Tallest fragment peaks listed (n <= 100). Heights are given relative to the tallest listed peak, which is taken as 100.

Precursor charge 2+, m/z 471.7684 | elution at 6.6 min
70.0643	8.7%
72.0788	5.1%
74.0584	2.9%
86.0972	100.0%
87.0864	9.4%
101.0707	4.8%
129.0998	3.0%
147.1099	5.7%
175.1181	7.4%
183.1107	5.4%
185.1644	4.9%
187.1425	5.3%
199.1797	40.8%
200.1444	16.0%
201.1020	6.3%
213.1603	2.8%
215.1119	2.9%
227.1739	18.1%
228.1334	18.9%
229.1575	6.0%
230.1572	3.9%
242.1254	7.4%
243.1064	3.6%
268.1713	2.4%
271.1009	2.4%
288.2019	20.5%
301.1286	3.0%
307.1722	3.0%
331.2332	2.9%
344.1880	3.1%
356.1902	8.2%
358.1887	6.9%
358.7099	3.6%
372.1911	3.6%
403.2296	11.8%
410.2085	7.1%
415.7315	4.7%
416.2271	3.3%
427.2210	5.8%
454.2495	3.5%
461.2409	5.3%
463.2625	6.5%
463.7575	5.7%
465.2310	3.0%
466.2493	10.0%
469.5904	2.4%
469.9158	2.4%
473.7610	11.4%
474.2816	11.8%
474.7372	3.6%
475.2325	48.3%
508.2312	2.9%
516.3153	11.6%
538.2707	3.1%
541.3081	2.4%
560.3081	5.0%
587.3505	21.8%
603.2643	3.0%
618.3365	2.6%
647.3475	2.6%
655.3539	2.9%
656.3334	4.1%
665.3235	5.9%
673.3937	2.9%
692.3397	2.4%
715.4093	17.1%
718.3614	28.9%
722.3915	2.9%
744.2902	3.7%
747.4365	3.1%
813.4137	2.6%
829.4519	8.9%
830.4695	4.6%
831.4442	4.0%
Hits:
  INQALDIR, probability 99%
Mods: none; Molecular formula: C40H71N13O13; Precursor mass error: -7.6 ppm; Explained intensity: 38%; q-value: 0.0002; From protein: Agglutination protein (tolC, Q88EE6); Species: Pseudomonas putida; Precursor neutral mass: 941.522 Da
Ions assigned: 86.10 (immonium L/I), 587.35 (y5), 288.20 (y2), 228.13 (b2), 715.41 (y6), 403.23 (y3), 516.32 (y4), 829.45 (y7), 356.19 (b3), 175.12 (y1), 410.21 (b4-NH3), 463.26 (parent-NH3^2), 101.07 (immonium Q)

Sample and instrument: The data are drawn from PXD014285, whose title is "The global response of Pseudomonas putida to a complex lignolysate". The origin of the sample is Pseudomonas putida KT2440. Recorded for this sample: strain: KT2440; material: cell pellet; time: 10 hours. Proteolysis was carried out with trypsin. Acquisition instrument: 6550 iFunnel Q-TOF LC/MS.